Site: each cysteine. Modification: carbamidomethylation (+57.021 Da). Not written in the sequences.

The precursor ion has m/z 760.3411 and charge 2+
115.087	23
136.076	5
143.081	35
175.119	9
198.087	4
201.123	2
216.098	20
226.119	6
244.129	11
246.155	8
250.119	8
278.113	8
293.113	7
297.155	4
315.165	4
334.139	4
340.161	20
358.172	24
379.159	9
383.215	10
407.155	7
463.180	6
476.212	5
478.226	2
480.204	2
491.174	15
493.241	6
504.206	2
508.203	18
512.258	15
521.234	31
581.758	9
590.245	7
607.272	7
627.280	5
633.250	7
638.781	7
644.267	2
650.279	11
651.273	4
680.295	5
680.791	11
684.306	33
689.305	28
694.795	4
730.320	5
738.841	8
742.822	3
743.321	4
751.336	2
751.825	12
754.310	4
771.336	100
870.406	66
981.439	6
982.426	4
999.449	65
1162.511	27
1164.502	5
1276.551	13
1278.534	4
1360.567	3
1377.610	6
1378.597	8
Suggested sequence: (carb)-VTNYEVSGDEHAR
Estimated probability: 0.85
Other contenders: something else [0.15]
Theoretical neutral mass: 1518.6699 Da | Explained intensity: 87% | Bond coverage: 12 of 12 | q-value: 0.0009 | From protein: Photosystem I-associated linker protein CpcL (cpcL, P74625) | Location: 17-29 | Organism: Synechocystis sp. | Measured neutral mass: 1518.668 Da
Identified fragments: 115.087 [a1] | 136.076 [imm Y] | 143.081 [b1] | 175.119 [y1] | 198.087 [int TN-H2O] | 216.098 [int TN] | 226.119 [b2-H2O] | 244.129 [b2] | 246.155 [y2] | 250.119 [int NY-CO] | 278.113 [int NY] | 293.113 [int YE] | 340.161 [b3-H2O] | 358.172 [b3] | 379.159 [int TNY] | 383.215 [y3] | 407.155 [int NYE] | 493.241 [a4] | 504.206 [b4-NH3] | 508.203 [int TNYE] | 512.258 [y4] | 521.234 [b4] | 581.758 [y10(2+)] | 627.280 [y5] | 633.250 [b5-NH3] | 638.781 [y11(2+)] | 650.279 [b5] | 680.295 [y12-H2O(2+)] | 680.791 [y12-NH3(2+)] | 684.306 [y6] | 689.305 [y12(2+)] | 751.336 [p-H2O(2+)] | 751.825 [p-NH3(2+)] | 754.310 [y7-NH3] | 771.336 [y7] | 870.406 [y8] | 981.439 [y9-H2O] | 982.426 [y9-NH3] | 999.449 [y9] | 1162.511 [y10] | 1276.551 [y11] | 1360.567 [y12-NH3] | 1377.610 [y12]

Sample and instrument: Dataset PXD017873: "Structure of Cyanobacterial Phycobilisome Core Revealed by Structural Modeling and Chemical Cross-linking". In terms of species, the sample is from Synechocystis sp. PCC 6803 substr. GT-S. Conditions of this sample: treatment: BS3 chemical cross-linking. The peptides come from proteins digested with trypsin. Instrument = Q Exactive HF.